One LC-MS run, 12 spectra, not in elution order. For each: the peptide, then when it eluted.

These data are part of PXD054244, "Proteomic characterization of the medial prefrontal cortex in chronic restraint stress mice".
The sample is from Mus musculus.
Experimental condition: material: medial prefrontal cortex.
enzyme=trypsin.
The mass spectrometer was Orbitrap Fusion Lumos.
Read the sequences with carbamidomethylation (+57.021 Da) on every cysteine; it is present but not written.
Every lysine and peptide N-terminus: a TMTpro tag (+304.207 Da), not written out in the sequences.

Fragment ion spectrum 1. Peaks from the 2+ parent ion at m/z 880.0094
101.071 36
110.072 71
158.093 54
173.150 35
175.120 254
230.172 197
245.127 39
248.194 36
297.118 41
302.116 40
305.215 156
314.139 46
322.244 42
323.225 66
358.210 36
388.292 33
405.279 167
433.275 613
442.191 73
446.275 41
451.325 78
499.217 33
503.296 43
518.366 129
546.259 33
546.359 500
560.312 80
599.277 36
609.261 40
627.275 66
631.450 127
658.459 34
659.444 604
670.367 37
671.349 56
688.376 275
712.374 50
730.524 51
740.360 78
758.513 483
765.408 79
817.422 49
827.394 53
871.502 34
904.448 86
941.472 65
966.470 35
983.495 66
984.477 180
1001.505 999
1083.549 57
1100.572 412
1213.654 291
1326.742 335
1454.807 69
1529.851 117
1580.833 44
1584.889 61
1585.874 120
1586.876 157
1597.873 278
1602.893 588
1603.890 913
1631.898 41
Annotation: 175.120: y1 +R; 446.275: y4 +ALS; 503.296: y5 +G; 560.312: y6 +G; 688.376: y7 +Q; 817.422: y8 +E; 904.448: y9 +S; 1001.505: y10 +P; 1100.572: y11 +V; 1213.654: y12 +I; 1326.742: y13 +L; 433.275: b1 +Q; 546.359: b2 +L; 659.444: b3 +I; 758.513: b4 +V; 1584.889: b13; 158.093: y1-17; 245.127: y2-17; 358.210: y3-17; 670.367: y7-18; 671.349: y7-17; 983.495: y10-18; 984.477: y10-17; 1083.549: y11-17; 405.279: a1; 518.366: a2; 631.450: a3; 871.502: p-17(2+); 442.191: internal-PSEQ; 499.217: internal-PSEQG; 101.071: imm. Q; 305.215: cleaved tag
Suggested sequence: QLIVPSEQGGALSR [0.99]
Elution time: 35.6 minutes

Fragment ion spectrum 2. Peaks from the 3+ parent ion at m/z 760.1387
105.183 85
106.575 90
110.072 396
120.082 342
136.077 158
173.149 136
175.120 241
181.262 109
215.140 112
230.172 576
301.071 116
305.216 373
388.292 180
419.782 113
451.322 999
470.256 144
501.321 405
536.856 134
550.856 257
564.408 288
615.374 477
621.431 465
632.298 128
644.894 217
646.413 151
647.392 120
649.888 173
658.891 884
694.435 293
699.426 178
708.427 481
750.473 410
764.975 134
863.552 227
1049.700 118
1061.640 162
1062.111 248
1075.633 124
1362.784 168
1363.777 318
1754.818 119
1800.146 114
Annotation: 451.322: y1 +K; 564.408: y2 +I; 621.431: y3 +G; 750.473: y4 +E; 863.552: y5 +L; 419.782: b2(2+) +KT; 501.321: b3(2+) +Y; 550.856: b4(2+) +V; 615.374: b5(2+) +E; 658.891: b6(2+) +S; 708.427: b7(2+) +V; 764.975: b8(2+) +L; 649.888: b6-18(2+); 699.426: b7-18(2+); 136.077: imm. Y; 305.216: cleaved tag
Suggested sequence: KTYVESVLEGIK [0.99]
Elution time: 49.4 minutes

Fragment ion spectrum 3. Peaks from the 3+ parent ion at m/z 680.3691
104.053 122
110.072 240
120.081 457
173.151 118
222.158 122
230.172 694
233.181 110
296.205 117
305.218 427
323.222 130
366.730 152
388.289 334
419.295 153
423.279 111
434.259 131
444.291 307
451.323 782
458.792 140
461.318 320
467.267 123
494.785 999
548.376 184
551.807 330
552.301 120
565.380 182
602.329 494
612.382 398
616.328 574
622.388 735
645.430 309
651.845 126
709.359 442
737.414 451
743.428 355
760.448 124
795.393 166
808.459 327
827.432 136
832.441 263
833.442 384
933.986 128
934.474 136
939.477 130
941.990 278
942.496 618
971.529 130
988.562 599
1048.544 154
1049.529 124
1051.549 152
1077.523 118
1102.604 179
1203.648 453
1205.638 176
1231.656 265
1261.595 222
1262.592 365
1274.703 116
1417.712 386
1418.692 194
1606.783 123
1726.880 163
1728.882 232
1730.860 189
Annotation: 451.323: y1 +K; 622.388: y3 +GN; 737.414: y4 +D; 808.459: y5 +A; 1051.549: y7 +NE; 461.318: b1 +R; 760.448: b4 +PAM; 988.562: b6 +LD; 494.785: b6(2+); 1102.604: b7 +N; 551.807: b7(2+); 1231.656: b8 +E; 616.328: b8(2+); 651.845: b9(2+) +A; 1417.712: b10 +D; 709.359: b10(2+); 612.382: b3-17; 743.428: b4-17; 971.529: b6-17; 1203.648: a8; 104.053: imm. M; 305.218: cleaved tag
Suggested sequence: RPAMLDNEADGNK [0.99]
Elution time: 25.8 minutes

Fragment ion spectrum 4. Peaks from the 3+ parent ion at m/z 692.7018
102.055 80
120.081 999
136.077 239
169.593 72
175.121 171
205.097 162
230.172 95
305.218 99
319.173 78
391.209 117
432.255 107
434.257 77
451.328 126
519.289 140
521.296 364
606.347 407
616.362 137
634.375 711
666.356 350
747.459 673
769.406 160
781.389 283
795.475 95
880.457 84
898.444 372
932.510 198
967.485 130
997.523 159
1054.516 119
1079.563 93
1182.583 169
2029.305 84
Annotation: 175.121: y1 +R; 319.173: y3 +SG; 432.255: y4 +L; 519.289: y5 +S; 666.356: y6 +F; 781.389: y7 +D; 880.457: y8 +V; 967.485: y9 +S; 1054.516: y10 +S; 1182.583: y12 +GA; 434.257: b1 +E; 521.296: b2 +S; 634.375: b3 +I; 747.459: b4 +I; 769.406: y15-18(2+); 616.362: b3-18; 205.097: internal-FG; 102.055: imm. E; 120.081: imm. F
Suggested sequence: ESIIFGASSVDFSLSGR [0.90]
Elution time: 53.6 minutes

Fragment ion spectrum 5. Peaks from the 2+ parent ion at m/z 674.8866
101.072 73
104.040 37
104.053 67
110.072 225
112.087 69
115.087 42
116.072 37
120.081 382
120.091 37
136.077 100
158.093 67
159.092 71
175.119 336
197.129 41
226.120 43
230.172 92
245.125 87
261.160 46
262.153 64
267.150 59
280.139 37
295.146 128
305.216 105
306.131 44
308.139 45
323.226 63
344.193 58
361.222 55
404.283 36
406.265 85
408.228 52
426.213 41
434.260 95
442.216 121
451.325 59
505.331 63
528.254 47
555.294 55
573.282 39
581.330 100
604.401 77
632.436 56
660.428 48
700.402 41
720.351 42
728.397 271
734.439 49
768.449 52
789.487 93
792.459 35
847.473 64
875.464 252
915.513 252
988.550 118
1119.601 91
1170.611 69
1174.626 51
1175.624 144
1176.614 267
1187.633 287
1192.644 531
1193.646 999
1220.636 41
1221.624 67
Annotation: 175.119: y1 +R; 262.153: y2 +S; 361.222: y3 +V; 768.449: y6 +FFL; 915.513: y7 +F; 434.260: b1 +E; 581.330: b2 +F; 728.397: b3 +F; 875.464: b4 +F; 988.550: b5 +L; 158.093: y1-17; 245.125: y2-17; 344.193: y3-17; 406.265: a1; 700.402: a3; 847.473: a4; 408.228: internal-FFL; 442.216: internal-FFF; 112.087: imm. R-17; 120.081: imm. F; 305.216: cleaved tag
Suggested sequence: EFFFLVSR [0.99]
Elution time: 55.5 minutes

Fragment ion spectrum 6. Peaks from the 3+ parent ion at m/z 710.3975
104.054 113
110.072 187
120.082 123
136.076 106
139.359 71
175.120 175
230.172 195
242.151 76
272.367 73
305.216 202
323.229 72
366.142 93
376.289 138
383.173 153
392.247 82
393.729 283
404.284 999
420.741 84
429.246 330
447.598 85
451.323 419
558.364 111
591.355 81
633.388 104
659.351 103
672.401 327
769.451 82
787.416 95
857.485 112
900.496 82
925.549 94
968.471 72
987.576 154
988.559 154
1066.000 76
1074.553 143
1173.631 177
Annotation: 175.120: y1 +R; 659.351: y5; 787.416: y6 +Q; 900.496: y7 +L; 1074.553: y9 +SS; 1173.631: y10 +V; 404.284: b1 +V; 558.364: b3 +PG; 672.401: b4 +N; 857.485: b6 +NA; 376.289: a1; 242.151: internal-LQ; 383.173: internal-PGNN; 305.216: cleaved tag
Suggested sequence: VPGNNAVVSSLQEQLNR [0.99]
Elution time: 44.2 minutes

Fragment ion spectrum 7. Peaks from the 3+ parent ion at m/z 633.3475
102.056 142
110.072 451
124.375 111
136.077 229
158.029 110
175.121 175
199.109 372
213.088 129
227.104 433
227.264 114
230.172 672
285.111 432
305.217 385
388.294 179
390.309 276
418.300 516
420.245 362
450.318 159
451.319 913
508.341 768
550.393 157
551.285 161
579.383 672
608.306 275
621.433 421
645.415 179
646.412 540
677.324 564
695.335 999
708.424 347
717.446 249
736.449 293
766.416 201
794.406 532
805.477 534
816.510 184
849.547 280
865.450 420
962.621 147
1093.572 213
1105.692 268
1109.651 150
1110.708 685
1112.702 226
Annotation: 451.319: y1 +K; 508.341: y2 +G; 579.383: y3 +A; 708.424: y4 +E; 805.477: y5 +P; 420.245: b1 +D; 551.285: b2 +M; 608.306: b3 +G; 695.335: b4 +S; 794.406: b5 +V; 865.450: b6 +A; 1093.572: b8 +LD; 677.324: b4-18; 766.416: a5; 199.109: internal-PE-28; 213.088: internal-DP; 227.104: internal-PE; 102.056: imm. E; 305.217: cleaved tag
Suggested sequence: DMGSVALDPEAGK [0.99]
Elution time: 38.0 minutes

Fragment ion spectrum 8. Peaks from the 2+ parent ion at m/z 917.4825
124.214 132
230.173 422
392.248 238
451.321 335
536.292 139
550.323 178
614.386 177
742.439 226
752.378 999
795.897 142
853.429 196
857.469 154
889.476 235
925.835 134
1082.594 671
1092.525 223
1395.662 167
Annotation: 451.321: y1 +K; 614.386: y2 +Y; 742.439: y3 +Q; 857.469: y4 +D; 1082.594: y6 +PQ; 392.248: b1 +S; 550.323: b3 +AS; 752.378: b5 +SD; 1092.525: b8 +PQD
Suggested sequence: SASSDPQDQYK [0.99]
Elution time: 24.2 minutes

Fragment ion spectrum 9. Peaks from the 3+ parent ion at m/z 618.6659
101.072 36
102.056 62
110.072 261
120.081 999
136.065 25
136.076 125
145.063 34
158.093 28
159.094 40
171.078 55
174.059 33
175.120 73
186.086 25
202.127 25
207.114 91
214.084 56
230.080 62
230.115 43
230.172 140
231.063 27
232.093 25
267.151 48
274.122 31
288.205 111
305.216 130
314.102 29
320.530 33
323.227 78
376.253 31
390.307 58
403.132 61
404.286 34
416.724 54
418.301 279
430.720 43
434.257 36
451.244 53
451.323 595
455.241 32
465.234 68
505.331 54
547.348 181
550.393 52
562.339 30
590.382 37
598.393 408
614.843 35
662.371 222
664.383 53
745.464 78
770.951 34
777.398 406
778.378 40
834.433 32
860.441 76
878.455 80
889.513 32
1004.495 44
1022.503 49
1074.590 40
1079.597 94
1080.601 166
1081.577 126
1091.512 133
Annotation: 451.323: y1 +K; 598.393: y2 +F; 745.464: y3 +F; 889.513: y5 +GS; 418.301: b1 +L; 547.348: b2 +E; 662.371: b3 +D; 777.398: b4 +D; 878.455: b5 +T; 1022.503: b7 +SG; 860.441: b5-18; 1004.495: b7-18; 1091.512: b8-18; 390.307: a1; 145.063: internal-SG; 214.084: internal-SGS-18; 231.063: internal-DD; 232.093: internal-SGS; 102.056: imm. E; 120.081: imm. F; 305.216: cleaved tag
Suggested sequence: LEDDTSGSFFK [0.99]
Elution time: 44.0 minutes

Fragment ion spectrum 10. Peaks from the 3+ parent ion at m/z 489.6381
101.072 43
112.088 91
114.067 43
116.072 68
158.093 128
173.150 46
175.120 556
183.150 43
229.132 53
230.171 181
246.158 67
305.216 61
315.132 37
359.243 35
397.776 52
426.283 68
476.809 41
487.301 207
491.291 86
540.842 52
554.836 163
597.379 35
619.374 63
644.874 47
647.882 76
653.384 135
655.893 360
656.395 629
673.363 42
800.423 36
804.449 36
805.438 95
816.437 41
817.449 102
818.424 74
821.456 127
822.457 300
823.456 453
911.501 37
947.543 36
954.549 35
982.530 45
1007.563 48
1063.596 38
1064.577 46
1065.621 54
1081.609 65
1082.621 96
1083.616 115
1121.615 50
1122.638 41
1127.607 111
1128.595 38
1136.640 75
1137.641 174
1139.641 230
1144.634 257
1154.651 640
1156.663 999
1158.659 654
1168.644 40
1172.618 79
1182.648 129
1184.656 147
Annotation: 175.120: y1 +R; 246.158: y2 +A; 359.243: y3 +I; 487.301: y4 +Q; 673.363: y6 +GE; 397.776: b2(2+) +GK; 426.283: b3(2+) +G; 554.836: b5(2+) +EQ; 158.093: y1-17; 229.132: y2-17; 101.072: imm. Q; 112.088: imm. R-17; 305.216: cleaved tag
Suggested sequence: GKGEQIAR [0.99]
Elution time: 20.5 minutes

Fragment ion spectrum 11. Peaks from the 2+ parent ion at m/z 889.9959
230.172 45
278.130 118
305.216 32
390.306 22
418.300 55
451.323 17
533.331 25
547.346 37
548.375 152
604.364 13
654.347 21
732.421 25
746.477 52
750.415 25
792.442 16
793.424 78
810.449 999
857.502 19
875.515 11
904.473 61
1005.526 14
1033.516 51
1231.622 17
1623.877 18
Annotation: 451.323: y1 +K; 548.375: y2 +P; 746.477: y4 +PT; 875.515: y5 +E; 418.300: b1 +L; 547.346: b2 +E; 604.364: b3 +G; 732.421: b4 +Q; 904.473: b6 +GD; 1033.516: b7 +E; 1231.622: b9 +PT; 857.502: y5-18; 390.306: a1; 1005.526: a7; 305.216: cleaved tag
Suggested sequence: LEGQGDEPTPK [0.99]
Elution time: 27.5 minutes

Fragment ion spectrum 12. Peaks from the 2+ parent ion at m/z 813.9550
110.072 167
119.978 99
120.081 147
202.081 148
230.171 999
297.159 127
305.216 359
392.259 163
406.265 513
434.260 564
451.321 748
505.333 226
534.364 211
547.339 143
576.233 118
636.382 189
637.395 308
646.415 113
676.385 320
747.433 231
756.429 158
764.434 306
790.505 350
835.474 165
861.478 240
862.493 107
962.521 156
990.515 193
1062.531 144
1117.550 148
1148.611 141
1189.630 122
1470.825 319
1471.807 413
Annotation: 451.321: y1 +K; 637.395: y2 +W; 434.260: b1 +E; 547.339: b2 +I; 676.385: b3 +E; 747.433: b4 +A; 861.478: b5 +N; 990.515: b6 +E; 862.493: y4-18; 406.265: a1; 962.521: a6; 305.216: cleaved tag
Suggested sequence: EIEANEWK [0.99]
Elution time: 36.6 minutes